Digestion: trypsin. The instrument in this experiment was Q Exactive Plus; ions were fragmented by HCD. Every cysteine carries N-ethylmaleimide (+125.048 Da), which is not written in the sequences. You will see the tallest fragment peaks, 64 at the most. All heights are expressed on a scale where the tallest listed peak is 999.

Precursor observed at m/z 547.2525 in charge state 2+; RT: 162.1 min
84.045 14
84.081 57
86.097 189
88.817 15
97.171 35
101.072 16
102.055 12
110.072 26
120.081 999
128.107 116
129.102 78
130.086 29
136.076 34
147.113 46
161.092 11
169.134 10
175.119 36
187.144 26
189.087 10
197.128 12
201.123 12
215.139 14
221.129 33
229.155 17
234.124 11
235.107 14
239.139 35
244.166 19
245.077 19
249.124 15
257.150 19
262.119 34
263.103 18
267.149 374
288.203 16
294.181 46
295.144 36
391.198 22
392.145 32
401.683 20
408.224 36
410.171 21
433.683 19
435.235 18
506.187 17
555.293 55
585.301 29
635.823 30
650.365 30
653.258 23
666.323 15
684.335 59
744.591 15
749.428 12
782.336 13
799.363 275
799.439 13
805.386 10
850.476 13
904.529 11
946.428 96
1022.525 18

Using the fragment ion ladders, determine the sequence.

The 2+ precursor ion, m/z 547.2525, has neutral mass 1092.490 Da.

Stepping through the y ions from the C-terminus, beginning from water plus a proton (19.018):
y1 147.113: +128.095 = K
y2 294.181: +147.068 = F
y3 408.224: +114.043 = N
y4 555.293: +147.069 = F
y5 684.335: +129.042 = E
y6 799.363: +115.028 = D
y7 946.428: +147.065 = F
Last y ion to MH+: 147.07 = F

Stepping through the b ions from the N-terminus, beginning from a proton (1.007):
b2 295.144: +294.137 = tentatively F + F
b3 410.171: +115.027 = D

The spectrum is assigned to FFDEFNFK, calculated mass 1092.492 Da.

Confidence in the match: confident
Fragment assignments: 84.045 (Imm-E-H2O) | 84.081 (Imm-K-NH3) | 102.055 (Imm-E) | 120.081 (Imm-F) | 129.102 (y1-H2O) | 130.086 (y1-NH3) | 147.113 (y1) | 234.124 (int FN-CO) | 235.107 (int FD-CO) | 245.077 (int DE) | 262.119 (int FN) | 263.103 (int FD) | 267.149 (a2) | 294.181 (y2) | 295.144 (b2) | 391.198 (y3-NH3) | 392.145 (int FDE) | 408.224 (y3) | 410.171 (b3) | 506.187 (int DEFN) | 555.293 (y4) | 666.323 (y5-H2O) | 684.335 (y5) | 782.336 (y6-NH3) | 799.363 (y6) | 946.428 (y7)